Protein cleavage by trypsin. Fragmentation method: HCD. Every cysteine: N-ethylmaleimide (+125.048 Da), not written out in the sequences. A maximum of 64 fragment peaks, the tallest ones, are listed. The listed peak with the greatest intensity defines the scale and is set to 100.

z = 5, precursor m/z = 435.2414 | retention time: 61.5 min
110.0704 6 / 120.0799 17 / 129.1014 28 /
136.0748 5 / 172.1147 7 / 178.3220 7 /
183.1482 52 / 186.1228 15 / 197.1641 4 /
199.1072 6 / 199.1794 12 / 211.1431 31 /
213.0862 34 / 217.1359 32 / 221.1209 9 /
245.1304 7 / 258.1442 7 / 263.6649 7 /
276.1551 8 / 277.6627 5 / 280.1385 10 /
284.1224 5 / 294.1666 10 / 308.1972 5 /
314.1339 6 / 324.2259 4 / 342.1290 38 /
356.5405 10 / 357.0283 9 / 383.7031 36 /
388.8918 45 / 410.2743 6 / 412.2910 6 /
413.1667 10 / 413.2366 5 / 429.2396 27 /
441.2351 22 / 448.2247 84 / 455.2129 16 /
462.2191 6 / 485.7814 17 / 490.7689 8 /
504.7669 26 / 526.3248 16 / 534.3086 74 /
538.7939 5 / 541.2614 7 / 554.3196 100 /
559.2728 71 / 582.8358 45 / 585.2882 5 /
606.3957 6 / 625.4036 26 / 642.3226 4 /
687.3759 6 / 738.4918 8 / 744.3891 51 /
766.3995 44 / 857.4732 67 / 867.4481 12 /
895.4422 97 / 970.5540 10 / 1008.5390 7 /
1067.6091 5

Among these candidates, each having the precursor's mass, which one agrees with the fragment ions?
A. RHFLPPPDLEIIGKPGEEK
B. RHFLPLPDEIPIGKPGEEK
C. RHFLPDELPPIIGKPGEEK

RHFLPDELPPIIGKPGEEK, listed as C. b and y ions with a match: 16 for A, 17 for B and 24 for C.

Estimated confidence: 0.99
Ions assigned: 554.3196 (b4+), 895.4422 (b7+), 448.2247 (b7++), 534.3086 (y10++), 559.2728 (y5+), 857.4732 (y8+), 183.1482 (int. LP-CO), 744.3891 (y7+), 388.8918 (y11+++), 582.8358 (y11++), 766.3995 (b6+), 342.1290 (int. PDE), 383.7031 (b6++), 213.0862 (int. PD), 211.1431 (int. LP), 129.1014 (y1-H2O+), 429.2396 (y8++), 504.7669 (b8++), 441.2351 (b3+), 485.7814 (y9++), 120.0799 (imm F), 526.3248 (a4+), 455.2129 (int. LPDE), 186.1228 (int. GK), 867.4481 (a7+), 970.5540 (y9+), 294.1666 (b2+), 280.1385 (y5++), 356.5405 (y10+++), 413.1667 (int. PGEE), 221.1209 (b3++), 276.1551 (y2+), 541.2614 (y5-H2O+), 258.1442 (y2-H2O+), 110.0704 (imm H), 462.2191 (y4+), 412.2910 (int. IIGK), 606.3957 (int. PPIIGK), 284.1224 (int. PGE), 308.1972 (int. LPP), 1067.6091 (y10+), 277.6627 (b4++), 413.2366 (a3+), 324.2259 (int. PII)